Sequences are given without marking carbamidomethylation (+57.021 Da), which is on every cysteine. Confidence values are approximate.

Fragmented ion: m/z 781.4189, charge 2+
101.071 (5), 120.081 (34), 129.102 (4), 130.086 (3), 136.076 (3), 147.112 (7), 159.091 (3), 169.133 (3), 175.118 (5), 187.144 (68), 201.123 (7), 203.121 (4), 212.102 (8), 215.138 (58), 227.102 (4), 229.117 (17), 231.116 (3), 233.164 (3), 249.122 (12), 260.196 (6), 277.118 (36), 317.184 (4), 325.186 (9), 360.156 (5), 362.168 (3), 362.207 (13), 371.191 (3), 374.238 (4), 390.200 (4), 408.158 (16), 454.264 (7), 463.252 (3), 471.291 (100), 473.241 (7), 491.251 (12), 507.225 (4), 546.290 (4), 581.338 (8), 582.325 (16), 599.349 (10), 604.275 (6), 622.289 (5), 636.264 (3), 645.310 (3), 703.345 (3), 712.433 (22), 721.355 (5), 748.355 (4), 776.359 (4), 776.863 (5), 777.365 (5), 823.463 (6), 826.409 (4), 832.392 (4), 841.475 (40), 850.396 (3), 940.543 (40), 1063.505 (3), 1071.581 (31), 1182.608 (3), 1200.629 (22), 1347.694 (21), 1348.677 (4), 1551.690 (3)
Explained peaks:
101.07  immonium Q
120.08  immonium F
129.10  y1-H2O
130.09  y1-NH3
147.11  y1
187.14  a2
201.12  internal-VE-CO
203.12  internal-MV-CO
212.10  internal-PN
215.14  b2
229.12  internal-VE
231.12  internal-MV
249.12  internal-FE-CO
260.20  y2
277.12  internal-FE
325.19  internal-PNL
360.16  internal-EMV
362.21  b3
371.19  internal-ELQ
374.24  y3
390.20  internal-LFE
408.16  internal-FEM
454.26  y4-NH3
463.25  a4
471.29  y4
473.24  b4-H2O
491.25  b4
507.23  internal-FEMV
582.33  y5-NH3
599.35  y5
604.28  b5-H2O
622.29  b5
703.35  b6-H2O
712.43  y6
721.36  b6
823.46  y7-H2O
832.39  b7-H2O
841.48  y7
850.40  b7
940.54  y8
1071.58  y9
1182.61  y10-H2O
1200.63  y10
1347.69  y11
Potential peptides:
1. TLFEMVELQPNLK (prob. 0.99)
PTMs: none
Elemental formula: C71H116N16O21S
Matched intensity: 90%
Backbone bonds with an ion: 11 of 12
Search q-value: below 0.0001
Observed mass: 1560.823 Da
Stretches of unproven order: T1-L2

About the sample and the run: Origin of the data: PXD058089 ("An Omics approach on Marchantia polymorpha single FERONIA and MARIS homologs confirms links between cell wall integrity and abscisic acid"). This sample is of Marchantia polymorpha origin. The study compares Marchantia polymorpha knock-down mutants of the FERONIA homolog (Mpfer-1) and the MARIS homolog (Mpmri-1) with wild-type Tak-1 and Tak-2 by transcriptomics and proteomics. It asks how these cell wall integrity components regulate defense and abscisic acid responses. The sample: run type: fraction series; material: thallus with rhizoids; pooled conditions: Tak-1, Tak-2, Mpfer-1, Mpmri-1; extract: strong cation exchange fractionation; fraction: SCX fraction 8. The peptides come from proteins digested with trypsin. MS instrument: Q Exactive Plus | fragmentation: HCD.